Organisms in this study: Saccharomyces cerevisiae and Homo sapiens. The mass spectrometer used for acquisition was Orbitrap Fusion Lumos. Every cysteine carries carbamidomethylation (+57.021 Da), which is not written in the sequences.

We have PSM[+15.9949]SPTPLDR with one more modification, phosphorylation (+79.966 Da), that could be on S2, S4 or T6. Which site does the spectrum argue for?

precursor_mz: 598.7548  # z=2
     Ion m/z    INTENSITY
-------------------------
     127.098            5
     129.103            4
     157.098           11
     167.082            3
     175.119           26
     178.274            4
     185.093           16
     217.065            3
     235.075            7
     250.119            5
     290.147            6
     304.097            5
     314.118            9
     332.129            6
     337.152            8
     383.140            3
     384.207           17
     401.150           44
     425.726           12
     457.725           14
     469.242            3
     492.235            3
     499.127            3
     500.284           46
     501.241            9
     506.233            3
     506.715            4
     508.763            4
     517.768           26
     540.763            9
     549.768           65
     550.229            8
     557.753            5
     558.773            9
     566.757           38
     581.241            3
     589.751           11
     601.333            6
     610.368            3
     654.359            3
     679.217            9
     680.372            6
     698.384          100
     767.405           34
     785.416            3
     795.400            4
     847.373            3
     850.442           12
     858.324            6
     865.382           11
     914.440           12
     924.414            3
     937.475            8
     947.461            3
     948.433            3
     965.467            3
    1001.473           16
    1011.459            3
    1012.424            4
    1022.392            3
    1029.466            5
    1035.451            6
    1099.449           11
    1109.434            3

site: S4 | peptide: PSM[+15.9949]S[+79.9663]PTPLDR. Putting the modification on S4 matches b2 at 185.093, b3 at 332.129 and y7 at 865.382; putting it on S2 does not. The observation of b4 at 499.127, y5 at 601.333 and y6 at 698.384 is consistent with S4 and inconsistent with T6.

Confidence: high
Ion assignments: y1 +R (175.119), y2 +D (290.147), y4 +PL (500.284), y5 +T (601.333), y6 +P (698.384), y7 +S[+79.9663] (865.382), y8 +M[+15.9949] (1012.424), y8^2 (506.715), y9 +S (1099.449), y9^2 (550.229), b2 +PS (185.093), b3 +M[+15.9949] (332.129), b4 +S[+79.9663] (499.127), b9 (1022.392), y6-H2O (680.372), y7-H3PO4 (767.405), y7-H2O (847.373), y7-H3PO4^2 (384.207), y8-H3PO4 (914.440), y8-CH4SO (948.433), y8-H3PO4^2 (457.725), y9-H3PO4 (1001.473), y9-CH4SO (1035.451), y9-H3PO4^2 (501.241), b2-H2O (167.082), b3-H2O (314.118), b4-H3PO4 (401.150), b6-H2O (679.217), b9-H3PO4 (924.414), a2 (157.098), precursor-H3PO4^2 (549.768), precursor-CH4SO^2 (566.757), precursor-H2O^2 (589.751), SM[+15.9949]-H2O internal (217.065), SM[+15.9949] internal (235.075)